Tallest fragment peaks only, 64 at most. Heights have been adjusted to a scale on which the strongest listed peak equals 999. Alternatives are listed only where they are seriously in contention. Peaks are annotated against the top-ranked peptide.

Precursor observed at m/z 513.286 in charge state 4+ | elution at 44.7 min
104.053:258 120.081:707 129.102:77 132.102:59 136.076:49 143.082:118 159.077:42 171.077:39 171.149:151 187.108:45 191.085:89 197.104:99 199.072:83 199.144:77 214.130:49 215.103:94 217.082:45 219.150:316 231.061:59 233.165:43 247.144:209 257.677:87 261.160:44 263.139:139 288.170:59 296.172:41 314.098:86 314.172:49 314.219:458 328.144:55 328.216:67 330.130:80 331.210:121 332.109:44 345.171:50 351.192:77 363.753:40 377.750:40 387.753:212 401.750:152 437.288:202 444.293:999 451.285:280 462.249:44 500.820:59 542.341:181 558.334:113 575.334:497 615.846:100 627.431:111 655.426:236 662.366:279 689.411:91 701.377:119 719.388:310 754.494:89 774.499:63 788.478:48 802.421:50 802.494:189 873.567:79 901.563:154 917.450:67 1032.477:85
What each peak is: 132.102 is y1, 444.293 is y4, 575.334 is y5, 288.170 is y5++, 662.366 is y6, 719.388 is y7, 542.341 is b5, 655.426 is b6, 328.216 is b6++, 219.150 is b6+++, 802.494 is b7, 401.750 is b7++, 901.563 is b8, 451.285 is b8++, 500.820 is b9++, 558.334 is b10++, 615.846 is b11++, 701.377 is y7-H2O, 351.192 is y7-H2O++, 802.421 is y8-H2O, 917.450 is y9-H2O, 1032.477 is y10-H2O, 627.431 is a6, 774.499 is a7, 873.567 is a8, 159.077 is internal TG, 171.149 is internal VV-CO, 187.108 is internal VD-CO, 199.072 is internal DT-H2O, 199.144 is internal VV, 214.130 is internal RG, 215.103 is internal VD, 217.082 is internal DT, 231.061 is internal DD, 233.165 is internal IF-CO, 247.144 is internal FV, 261.160 is internal IF, 314.098 is internal DDT-H2O, 314.172 is internal VVD, 330.130 is internal VDD, 332.109 is internal DDT, 345.171 is internal MGR, 104.053 is imm. M, 120.081 is imm. F
Candidates:
* KRGSLIFVVDDTGSMGRVI (confidence 99%)
Molecular formula: C89H152N26O27S | Monoisotopic mass: 2049.1041 Da | Matched intensity: 76% | Cleavages seen: 12 of 18 | Order not fixed by the main ion series: K1-L5, G16-V18

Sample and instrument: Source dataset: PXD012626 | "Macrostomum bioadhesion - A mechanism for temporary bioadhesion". Sample species: Macrostomum lignano. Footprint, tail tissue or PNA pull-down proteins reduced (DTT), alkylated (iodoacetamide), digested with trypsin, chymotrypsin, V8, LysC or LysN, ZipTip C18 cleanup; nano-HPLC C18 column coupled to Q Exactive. Recorded for this sample: strain: DV1; material: tail tissue; extract: deglycosylated. Proteolysis: Lys-N. Acquisition details: instrument Q Exactive, fragmentation HCD.